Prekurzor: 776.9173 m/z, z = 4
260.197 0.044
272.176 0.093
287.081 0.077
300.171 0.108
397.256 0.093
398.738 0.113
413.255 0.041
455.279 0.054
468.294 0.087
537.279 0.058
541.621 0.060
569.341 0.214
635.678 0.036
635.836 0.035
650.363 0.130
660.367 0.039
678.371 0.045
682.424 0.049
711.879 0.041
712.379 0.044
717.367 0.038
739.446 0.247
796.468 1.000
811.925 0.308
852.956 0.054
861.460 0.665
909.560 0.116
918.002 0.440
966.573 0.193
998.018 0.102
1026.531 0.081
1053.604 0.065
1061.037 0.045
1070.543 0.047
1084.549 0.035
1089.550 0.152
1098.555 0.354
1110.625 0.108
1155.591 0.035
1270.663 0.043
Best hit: WLLQHTEYRPQVAVIC(+57.02)GSGLGGLTAHLK
Assignment confidence: 0.98
Modified residues: carbamidomethylation on C16 | Elemental formula: C140H222N40O38S | Calculated monoisotopic mass: 3103.6389 Da | Precursor mass error: +0.4 ppm | Matched intensity: 89% | Backbone bonds with an ion: 17 of 27 | Precursor neutral mass: 3103.640 Da | Order taken from the database: W1-L2, Q4-H5, T6-A13, L27-K28
Identified fragments: 260.197 y2, 397.256 y3, 468.294 y4, 569.341 y5, 682.424 y6, 739.446 y7, 796.468 y8, 398.738 y8 2+, 909.560 y9, 455.279 y9 2+, 966.573 y10, 1053.604 y11, 1110.625 y12, 1270.663 y13, 635.836 y13 2+, 300.171 b2, 413.255 b3, 678.371 b5, 811.925 b13 2+, 541.621 b13 3+, 861.460 b14 2+, 918.002 b15 2+, 998.018 b16 2+, 1026.531 b17 2+, 1098.555 b19 2+, 660.367 b5-H2O, 1061.037 b18-H2O 2+, 1089.550 b19-H2O 2+, 272.176 a2

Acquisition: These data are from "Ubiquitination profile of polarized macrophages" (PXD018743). The sample material stems from Mus musculus. The study profiles protein ubiquitination in mouse macrophages polarized by different stimuli. Macrophages treated with PBS (control), LPS (pro-inflammatory) or IL-4 (alternative stimulation) were subjected to ubiquitin-remnant (K-ε-GG) peptide enrichment and label-free LC-MS/MS, one run per condition. Experimental condition: material: macrophages; treatment: interleukin-4; extract: K-ε-GG ubiquitin remnant peptide enrichment. Protein digestion was performed with trypsin. How were the spectra acquired? On Q Exactive, using HCD.